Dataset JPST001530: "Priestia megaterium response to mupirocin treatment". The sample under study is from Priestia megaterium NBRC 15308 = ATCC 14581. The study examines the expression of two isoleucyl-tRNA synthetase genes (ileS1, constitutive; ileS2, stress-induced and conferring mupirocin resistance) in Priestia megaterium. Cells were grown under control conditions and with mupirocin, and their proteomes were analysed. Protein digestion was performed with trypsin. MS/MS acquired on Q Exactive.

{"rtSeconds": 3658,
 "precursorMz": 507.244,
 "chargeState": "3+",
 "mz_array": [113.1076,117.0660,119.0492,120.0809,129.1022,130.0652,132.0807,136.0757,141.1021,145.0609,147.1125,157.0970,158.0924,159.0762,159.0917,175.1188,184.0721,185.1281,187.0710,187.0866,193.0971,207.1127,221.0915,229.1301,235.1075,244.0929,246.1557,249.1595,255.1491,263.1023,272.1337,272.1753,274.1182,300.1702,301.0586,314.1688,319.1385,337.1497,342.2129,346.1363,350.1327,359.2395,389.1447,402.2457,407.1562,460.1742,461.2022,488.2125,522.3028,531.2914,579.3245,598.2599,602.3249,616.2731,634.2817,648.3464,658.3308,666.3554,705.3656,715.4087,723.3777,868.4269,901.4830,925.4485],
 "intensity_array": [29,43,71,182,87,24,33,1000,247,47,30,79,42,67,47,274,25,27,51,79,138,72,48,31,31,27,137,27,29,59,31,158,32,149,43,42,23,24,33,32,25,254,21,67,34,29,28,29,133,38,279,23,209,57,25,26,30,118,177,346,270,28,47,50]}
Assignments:
mz,ion
175.12,y1 +R
246.16,y2 +A
359.24,y3 +L
522.30,y4 +Y
579.32,y5 +G
666.36,y6 +S
723.38,y7 +G
157.10,b2 +VG
634.28,b7
158.09,y1-NH3
229.13,y2-NH3
342.21,y3-NH3
648.35,y6-H2O
705.37,y7-H2O
868.43,y8-H2O
925.45,y9-H2O
488.21,b5-H2O
616.27,b7-H2O
129.10,a2
117.07,internal-GS-CO
145.06,internal-GS
159.08,internal-DA-CO
185.13,internal-LA
187.07,internal-DA
193.10,internal-GY-CO
207.11,internal-SF-CO
221.09,internal-GY
235.11,internal-SF
244.09,internal-DAG
263.10,internal-FD
350.13,internal-SFD
407.16,internal-GSFD
120.08,imm. F
136.08,imm. Y
Best candidate: VGSFDAGYGSGYLAR [0.99]
Modifications: none; Formula: C68H98N18O22; Calculated mass: 1518.7103 Da; Cleavages seen: 9 of 14; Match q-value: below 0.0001; Taxon: Priestia megaterium; Residues whose order the peaks leave open: V1-G2, S3-G7
Probable co-eluting peptide: IWIAEINR, charge 2, m/z 507.79; its peaks: b2 300.17, y3 402.25, y4 531.29, y5 602.32, y6 715.41, y7 901.48